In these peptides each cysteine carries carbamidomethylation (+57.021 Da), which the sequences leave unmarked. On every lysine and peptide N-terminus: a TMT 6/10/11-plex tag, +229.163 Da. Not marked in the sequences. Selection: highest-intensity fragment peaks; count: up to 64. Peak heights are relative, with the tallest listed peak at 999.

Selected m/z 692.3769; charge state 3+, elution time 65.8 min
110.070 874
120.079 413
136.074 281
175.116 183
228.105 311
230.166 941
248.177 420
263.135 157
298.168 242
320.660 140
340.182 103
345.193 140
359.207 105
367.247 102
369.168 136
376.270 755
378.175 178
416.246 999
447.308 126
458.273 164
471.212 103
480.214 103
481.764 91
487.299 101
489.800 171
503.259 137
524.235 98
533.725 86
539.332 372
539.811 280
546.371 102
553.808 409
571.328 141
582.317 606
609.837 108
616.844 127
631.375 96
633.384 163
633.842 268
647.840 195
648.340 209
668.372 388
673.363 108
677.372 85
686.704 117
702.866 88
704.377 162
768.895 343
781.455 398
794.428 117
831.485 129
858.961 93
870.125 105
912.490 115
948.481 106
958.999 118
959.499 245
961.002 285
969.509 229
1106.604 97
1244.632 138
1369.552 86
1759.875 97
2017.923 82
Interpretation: EKDFQGMLEYK (0.99)
Modified residues: only the fixed ones | Elemental formula: C86[13C]12H154N17[15N]3O26S | Calculated monoisotopic mass: 2074.1377 Da | Bonds covered: 8 of 10 | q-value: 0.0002 | Order taken from the database: K2-D3, F4-Q5
Assignments: 120.079 (immonium F) | 136.074 (immonium Y) | 230.166 (cleaved tag) | 359.207 (b1) | 376.270 (y1) | 416.246 (b3 2+) | 539.332 (y2) | 553.808 (b5 2+) | 582.317 (b6 2+) | 647.840 (b7 2+) | 648.340 (b7 2+ M+1) | 668.372 (y3) | 686.704 (precursor-NH3 3+) | 704.377 (b8 2+) | 768.895 (b9 2+) | 781.455 (y4) | 831.485 (b3) | 858.961 (y10 2+) | 912.490 (y5) | 969.509 (y6) | 1106.604 (b5) | 1244.632 (y8)

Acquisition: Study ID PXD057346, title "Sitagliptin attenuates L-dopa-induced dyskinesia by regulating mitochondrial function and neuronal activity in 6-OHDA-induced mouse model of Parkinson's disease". Material from Mus musculus was analysed. Experimental condition: run type: fraction series; material: striatum; mixed conditions: vehicle + L-dopa and sitagliptin + L-dopa; fraction: fraction 03. Proteins were cut into peptides with trypsin. Acquisition details: instrument Orbitrap Exploris 240, fragmentation HCD.